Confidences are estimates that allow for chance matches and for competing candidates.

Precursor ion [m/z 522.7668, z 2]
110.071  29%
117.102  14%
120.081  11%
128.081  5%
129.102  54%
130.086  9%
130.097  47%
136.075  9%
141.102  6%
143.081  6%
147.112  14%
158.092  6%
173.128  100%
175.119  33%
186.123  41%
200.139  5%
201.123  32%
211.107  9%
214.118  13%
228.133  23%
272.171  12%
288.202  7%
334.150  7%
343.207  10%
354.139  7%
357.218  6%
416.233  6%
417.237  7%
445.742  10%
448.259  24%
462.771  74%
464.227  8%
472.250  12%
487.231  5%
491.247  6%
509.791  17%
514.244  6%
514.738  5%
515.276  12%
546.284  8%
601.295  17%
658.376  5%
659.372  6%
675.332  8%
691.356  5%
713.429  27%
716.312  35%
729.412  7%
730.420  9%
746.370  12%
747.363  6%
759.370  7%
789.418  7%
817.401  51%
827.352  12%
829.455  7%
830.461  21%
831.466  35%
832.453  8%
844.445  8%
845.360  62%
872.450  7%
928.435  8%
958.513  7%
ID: VQAAEEELR (99%)
Modifications: none
Chemical formula: C43H73N13O17
Calculated mass: 1043.5247 Da
Intensity explained: 16%
Neutral mass: 1043.519 Da
Residues whose order the peaks leave open: V1-Q2
Explained peaks:
175.119: y1
288.202: y2
546.284: y4
675.332: y5
746.370: y6
817.401: y7
228.133: b2
158.092: y1-17
928.435: y8-17
464.227: y8-18^2
211.107: b2-17
200.139: a2
Apparently also in the isolation window: SLEDEEAPR/2 at m/z 523.24, with b2 201.123, y2 272.171, y3 343.207, y4 472.250, y5 601.295, y7 845.360

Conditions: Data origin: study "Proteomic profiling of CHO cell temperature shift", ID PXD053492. This one is from Cricetulus griseus. Experimental condition: strain: CHO-K1 (monoclonal antibody producing); material: cells; medium: SFM-II; treatment: temperature shift to 31 °C. Protease for the digest: trypsin. The peptide ions were fragmented by HCD; the mass spectrometer was Orbitrap Eclipse.